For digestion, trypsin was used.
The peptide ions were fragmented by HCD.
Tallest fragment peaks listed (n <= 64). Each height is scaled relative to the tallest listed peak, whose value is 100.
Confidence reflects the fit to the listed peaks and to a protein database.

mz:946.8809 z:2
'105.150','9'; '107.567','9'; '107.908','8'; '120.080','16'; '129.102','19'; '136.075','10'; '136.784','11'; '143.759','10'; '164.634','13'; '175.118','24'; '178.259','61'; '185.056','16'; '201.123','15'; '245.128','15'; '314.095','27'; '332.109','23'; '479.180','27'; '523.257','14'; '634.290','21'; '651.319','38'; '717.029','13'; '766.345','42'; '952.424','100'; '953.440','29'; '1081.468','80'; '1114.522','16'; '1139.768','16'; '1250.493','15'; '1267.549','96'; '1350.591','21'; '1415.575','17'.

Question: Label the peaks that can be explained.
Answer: 175.118 [y1 +R], 523.257 [y4 +GYQ], 651.319 [y5 +Q], 766.345 [y6 +D], 952.424 [y7 +W], 1081.468 [y8 +E], 1267.549 [y9 +W], 332.109 [b3 +DSE], 479.180 [b4 +F], 1350.591 [y10-CH4SO], 185.056 [b2-H2O], 314.095 [b3-H2O], 120.080 [immonium F], 136.075 [immonium Y]

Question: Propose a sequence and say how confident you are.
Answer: DSEFM[+15.9949]WEWDQGYQR, 0.99

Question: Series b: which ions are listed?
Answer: b3 and b4.

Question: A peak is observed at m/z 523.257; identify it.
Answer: Ion: y4. m/z: 523.257. Corresponds to the last 4 residues (GYQR), charge 1+.